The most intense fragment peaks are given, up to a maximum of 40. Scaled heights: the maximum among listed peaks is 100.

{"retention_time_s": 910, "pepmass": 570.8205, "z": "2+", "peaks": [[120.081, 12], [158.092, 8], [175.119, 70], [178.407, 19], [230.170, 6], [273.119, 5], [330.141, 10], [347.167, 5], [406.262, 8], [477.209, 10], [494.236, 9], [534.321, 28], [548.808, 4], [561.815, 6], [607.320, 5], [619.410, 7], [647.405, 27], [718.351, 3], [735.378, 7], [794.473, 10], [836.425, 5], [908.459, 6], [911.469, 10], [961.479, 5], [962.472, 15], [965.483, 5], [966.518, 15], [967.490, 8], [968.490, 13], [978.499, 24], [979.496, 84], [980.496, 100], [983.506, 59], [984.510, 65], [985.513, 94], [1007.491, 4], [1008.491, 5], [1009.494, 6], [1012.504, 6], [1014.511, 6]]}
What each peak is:
175.119  y1
347.167  y3
494.236  y4
607.320  y5
735.378  y6
406.262  b1
534.321  b2
647.405  b3
794.473  b4
966.518  b6
158.092  y1-NH3
273.119  y2-NH3
330.141  y3-NH3
477.209  y4-NH3
718.351  y6-NH3
619.410  a3
561.815  precursor-H2O++
120.081  F immonium
First choice: (tmtpro)-TQIFGDR
Estimated probability: 99%
Modified residues: a TMTpro tag on the N-terminus | Theoretical neutral mass: 1139.6260 Da | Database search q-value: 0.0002 | Taxon: Homo sapiens | Order not shown by the fragments: G5-D6

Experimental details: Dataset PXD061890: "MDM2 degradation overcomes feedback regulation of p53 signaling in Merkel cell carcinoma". This sample is of Homo sapiens origin. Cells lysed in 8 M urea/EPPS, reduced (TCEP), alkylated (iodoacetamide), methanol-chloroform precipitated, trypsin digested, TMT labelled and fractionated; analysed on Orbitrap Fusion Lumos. Protease: trypsin. Spectra were acquired by HCD fragmentation; the instrument was Orbitrap Fusion Lumos.